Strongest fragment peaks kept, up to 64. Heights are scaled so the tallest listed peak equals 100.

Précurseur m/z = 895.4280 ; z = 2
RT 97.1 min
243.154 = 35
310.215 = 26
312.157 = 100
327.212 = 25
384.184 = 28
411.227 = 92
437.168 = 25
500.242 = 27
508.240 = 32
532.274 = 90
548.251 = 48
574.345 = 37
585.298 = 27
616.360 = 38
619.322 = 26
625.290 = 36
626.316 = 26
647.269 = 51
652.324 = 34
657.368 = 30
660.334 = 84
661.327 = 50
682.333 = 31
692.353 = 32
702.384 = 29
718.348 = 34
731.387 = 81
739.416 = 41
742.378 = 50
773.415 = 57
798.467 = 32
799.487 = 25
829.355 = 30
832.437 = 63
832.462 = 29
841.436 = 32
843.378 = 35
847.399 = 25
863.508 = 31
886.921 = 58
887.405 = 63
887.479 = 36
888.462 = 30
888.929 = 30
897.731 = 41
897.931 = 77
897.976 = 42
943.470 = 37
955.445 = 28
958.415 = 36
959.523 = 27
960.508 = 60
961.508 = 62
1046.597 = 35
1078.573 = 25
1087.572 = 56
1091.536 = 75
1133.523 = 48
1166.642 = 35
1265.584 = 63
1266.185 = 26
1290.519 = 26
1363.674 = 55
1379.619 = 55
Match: PDVVNC[Propionamide]MQTDNLELK
P(correct): 99%
PTMs: propionamide on C6; Precursor error: +1.6 ppm; Intensity explained: 31%; Backbone bonds with an ion: 8 of 14; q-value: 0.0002; Precursor neutral mass: 1788.841 Da; Specificity: one end was not made by the enzyme
Fragment matches: 616.360 [y5] | 731.387 [y6] | 832.437 [y7] | 960.508 [y8] | 1091.536 [y9] | 1265.584 [y10] | 1379.619 [y11] | 312.157 [b3] | 411.227 [b4] | 958.415 [b8] | 943.470 [y8-NH3] | 508.240 [b5-NH3] | 886.921 [p-NH3++] | 961.508 [y8 M+1]

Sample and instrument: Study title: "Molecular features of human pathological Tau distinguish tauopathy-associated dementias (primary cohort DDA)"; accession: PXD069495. Sample organism: Homo sapiens. Conditions of this sample: material: cerebral cortex; clinical group: chronic traumatic encephalopathy; extract: sarkosyl-insoluble fraction. Digested with trypsin. Instrument of acquisition: timsTOF Pro.